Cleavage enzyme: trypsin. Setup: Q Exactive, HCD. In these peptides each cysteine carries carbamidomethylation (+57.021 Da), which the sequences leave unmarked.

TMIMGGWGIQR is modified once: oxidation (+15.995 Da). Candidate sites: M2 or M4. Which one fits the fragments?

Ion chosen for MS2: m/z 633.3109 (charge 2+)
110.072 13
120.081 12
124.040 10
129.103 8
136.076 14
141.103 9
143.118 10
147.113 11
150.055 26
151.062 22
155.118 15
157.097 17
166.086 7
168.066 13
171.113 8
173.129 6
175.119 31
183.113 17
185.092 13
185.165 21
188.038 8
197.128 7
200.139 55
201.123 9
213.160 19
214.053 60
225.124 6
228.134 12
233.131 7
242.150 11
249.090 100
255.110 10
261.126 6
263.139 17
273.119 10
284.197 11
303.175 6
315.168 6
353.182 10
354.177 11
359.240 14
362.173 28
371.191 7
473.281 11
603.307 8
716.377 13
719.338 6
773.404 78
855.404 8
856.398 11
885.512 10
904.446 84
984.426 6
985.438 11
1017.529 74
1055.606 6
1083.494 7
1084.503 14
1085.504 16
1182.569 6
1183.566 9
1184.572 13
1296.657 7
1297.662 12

b2 at 249.090, y8 at 904.446 and y9 at 1017.529: consistent with M2, not with M4. It is on M2, making the peptide TM[+15.9949]IMGGWGIQR.

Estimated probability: 99%
Interpreted peaks: 249.090 = b2; 904.446 = y8; 773.404 = y7; 1017.529 = y9; 175.119 = y1; 362.173 = b3; 716.377 = y6; 185.092 = b2-64; 473.281 = y4; 303.175 = y2